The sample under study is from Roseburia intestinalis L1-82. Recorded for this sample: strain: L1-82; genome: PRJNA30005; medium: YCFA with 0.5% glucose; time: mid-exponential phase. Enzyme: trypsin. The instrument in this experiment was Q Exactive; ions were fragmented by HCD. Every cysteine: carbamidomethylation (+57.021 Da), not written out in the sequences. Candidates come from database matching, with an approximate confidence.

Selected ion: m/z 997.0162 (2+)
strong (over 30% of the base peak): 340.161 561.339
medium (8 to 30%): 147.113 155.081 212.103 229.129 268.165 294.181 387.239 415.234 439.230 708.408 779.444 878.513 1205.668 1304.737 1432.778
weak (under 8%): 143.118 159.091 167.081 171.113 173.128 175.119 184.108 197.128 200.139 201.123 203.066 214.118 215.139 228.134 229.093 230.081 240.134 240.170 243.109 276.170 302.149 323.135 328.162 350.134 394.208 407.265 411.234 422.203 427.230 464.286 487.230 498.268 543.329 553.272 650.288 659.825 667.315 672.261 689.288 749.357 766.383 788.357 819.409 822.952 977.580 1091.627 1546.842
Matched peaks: 147.113 [y(1)], 294.181 [y(2)], 407.265 [y(3)], 464.286 [y(4)], 561.339 [y(5)], 708.408 [y(6)], 779.444 [y(7)], 878.513 [y(8)], 977.580 [y(9)], 1091.627 [y(10)], 1205.668 [y(11)], 1304.737 [y(12)], 1546.842 [y(14)], 203.066 [b(2)], 350.134 [b(3)], 689.288 [b(6)], 788.357 [b(7)], 276.170 [y(2)-H2O], 672.261 [b(6)-NH3], 143.118 [internal-VA-CO], 155.081 [internal-PG], 171.113 [internal-VA], 184.108 [internal-PN-CO], 200.139 [internal-QV-CO], 212.103 [internal-PN], 214.118 [internal-VN], 228.134 [internal-QV], 229.093 [internal-NN], 243.109 [internal-NQ], 268.165 [internal-PGI], 302.149 [internal-FPG], 328.162 [internal-VNN], 340.161 [internal-PNQ], 415.234 [internal-VAFP], 427.230 [internal-VNNV], 439.230 [internal-PNQV], 487.230 [internal-FPNQ], 553.272 [internal-PNQVN], 667.315 [internal-PNQVNN]
Best match: SDFPNQVNNVVAFPGIFK
Match confidence: 99%
Formula: C93H137N23O26 | Theoretical neutral mass: 1992.0105 Da | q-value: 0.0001 | Measured neutral mass: 1992.018 Da | Residues the ladder does not order: S1-D2, N5-Q6